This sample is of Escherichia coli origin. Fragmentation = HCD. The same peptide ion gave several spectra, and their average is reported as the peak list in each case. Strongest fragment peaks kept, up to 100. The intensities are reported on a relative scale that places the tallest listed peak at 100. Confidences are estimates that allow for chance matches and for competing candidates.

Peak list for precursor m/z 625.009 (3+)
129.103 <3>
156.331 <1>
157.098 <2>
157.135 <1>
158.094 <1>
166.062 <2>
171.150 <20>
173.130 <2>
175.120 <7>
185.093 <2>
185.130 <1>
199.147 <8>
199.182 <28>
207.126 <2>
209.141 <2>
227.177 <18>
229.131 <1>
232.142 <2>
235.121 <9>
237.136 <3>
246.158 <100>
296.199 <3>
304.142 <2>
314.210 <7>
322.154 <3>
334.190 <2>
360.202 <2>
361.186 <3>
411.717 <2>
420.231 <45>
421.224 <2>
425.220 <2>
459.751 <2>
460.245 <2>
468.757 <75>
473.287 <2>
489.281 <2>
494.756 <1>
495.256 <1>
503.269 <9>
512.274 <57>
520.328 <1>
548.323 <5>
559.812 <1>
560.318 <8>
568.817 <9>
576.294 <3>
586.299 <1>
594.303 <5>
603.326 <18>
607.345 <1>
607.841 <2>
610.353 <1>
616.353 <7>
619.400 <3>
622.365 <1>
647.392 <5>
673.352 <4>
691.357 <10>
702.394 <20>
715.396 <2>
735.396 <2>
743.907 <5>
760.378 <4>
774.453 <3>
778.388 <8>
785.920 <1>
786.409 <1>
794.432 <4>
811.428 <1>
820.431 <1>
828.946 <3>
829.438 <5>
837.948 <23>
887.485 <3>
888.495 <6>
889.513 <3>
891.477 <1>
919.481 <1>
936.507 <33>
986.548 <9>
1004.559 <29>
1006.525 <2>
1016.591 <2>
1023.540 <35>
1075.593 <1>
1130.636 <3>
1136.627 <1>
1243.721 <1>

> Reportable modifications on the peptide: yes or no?
No modification to report.

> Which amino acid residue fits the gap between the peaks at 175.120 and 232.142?
It works out to 57.022, which fits glycine (G) (residue mass 57.021).

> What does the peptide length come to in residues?
18 residues long.

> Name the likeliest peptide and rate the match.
{"VVSTGGELNKNTLSLQGR": "99%"}

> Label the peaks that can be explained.
158.09 = y1-NH3+ | 171.15 = a2+ | 175.12 = y1+ | 199.15 = b2+ | 232.14 = y2+ | 360.20 = y3+ | 473.29 = y4+ | 560.32 = y5+ | 622.37 = y11++ | 715.40 = y13++ | 735.40 = y14-NH3++ | 743.91 = y14++ | 774.45 = y7+ | 785.92 = y15-NH3++ | 786.41 = y15-NH3++ 13C | 794.43 = y15++ | 828.95 = y16-H2O++ | 829.44 = y16-NH3++ | 837.95 = y16++ | 887.49 = y17++ | 888.50 = y8+ | 889.51 = y8+ 13C | 1016.59 = y9+ | 1130.64 = y10+ | 1243.72 = y11+

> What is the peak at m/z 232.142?
You are looking at y2+ at m/z 232.142, which corresponds to the last 2 residues (GR), charge 1+.

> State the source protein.
Uncharacterized HTH-type transcriptional regulator YdjF (ydjF, P77721), residues 138 to 155.

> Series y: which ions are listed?
y1, y2, y3, y4, y5, y7, y8, y9, y10, y11, y13, y14, y15, y16 and y17.